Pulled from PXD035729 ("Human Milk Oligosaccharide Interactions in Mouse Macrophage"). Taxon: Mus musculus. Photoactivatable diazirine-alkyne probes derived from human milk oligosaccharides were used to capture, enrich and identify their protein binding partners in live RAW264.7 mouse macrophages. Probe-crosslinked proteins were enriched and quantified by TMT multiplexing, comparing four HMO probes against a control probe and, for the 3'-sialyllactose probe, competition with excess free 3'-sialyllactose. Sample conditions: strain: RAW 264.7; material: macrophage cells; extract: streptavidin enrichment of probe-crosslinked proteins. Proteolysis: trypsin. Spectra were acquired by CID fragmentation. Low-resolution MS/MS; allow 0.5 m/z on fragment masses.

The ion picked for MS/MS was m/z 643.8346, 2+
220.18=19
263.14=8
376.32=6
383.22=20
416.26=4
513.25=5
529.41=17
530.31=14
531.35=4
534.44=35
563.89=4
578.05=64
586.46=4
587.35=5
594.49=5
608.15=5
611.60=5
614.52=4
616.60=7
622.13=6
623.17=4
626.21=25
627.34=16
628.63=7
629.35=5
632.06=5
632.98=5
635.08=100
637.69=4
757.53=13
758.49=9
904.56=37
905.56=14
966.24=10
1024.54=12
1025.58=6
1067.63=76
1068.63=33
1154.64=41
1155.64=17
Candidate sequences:
1. [TMT6plex]-WILDFYSN (very high, 99%)
Mass error: +0.1 ppm
Matched intensity: 61%
Protein match: Lysosomal Pro-X carboxypeptidase (Prcp, Q7TMR0)
Protein's organism: Mus musculus
Measured neutral mass: 1285.655 Da
Termini: one end was not made by the enzyme
Order taken from the database: L3-D4
Assigned peaks:
220.18=19 [y2]
263.14=8 [none]
376.32=6 [none]
383.22=20 [y3]
416.26=4 [b1]
513.25=5 [y4-NH3]
529.41=17 [b2]
530.31=14 [y4]
531.35=4 [y4 iso1]
534.44=35 [none]
563.89=4 [none]
578.05=64 [none]
586.46=4 [none]
587.35=5 [none]
594.49=5 [none]
608.15=5 [none]
611.60=5 [none]
614.52=4 [a3]
616.60=7 [none]
622.13=6 [none]
623.17=4 [none]
626.21=25 [none]
627.34=16 [none]
628.63=7 [none]
629.35=5 [none]
632.06=5 [none]
632.98=5 [none]
635.08=100 [parent-H2O 2+]
637.69=4 [none]
757.53=13 [b4]
758.49=9 [none]
904.56=37 [b5]
905.56=14 [b5 iso1]
966.24=10 [none]
1024.54=12 [none]
1025.58=6 [none]
1067.63=76 [b6]
1068.63=33 [b6 iso1]
1154.64=41 [b7]
1155.64=17 [b7 iso1]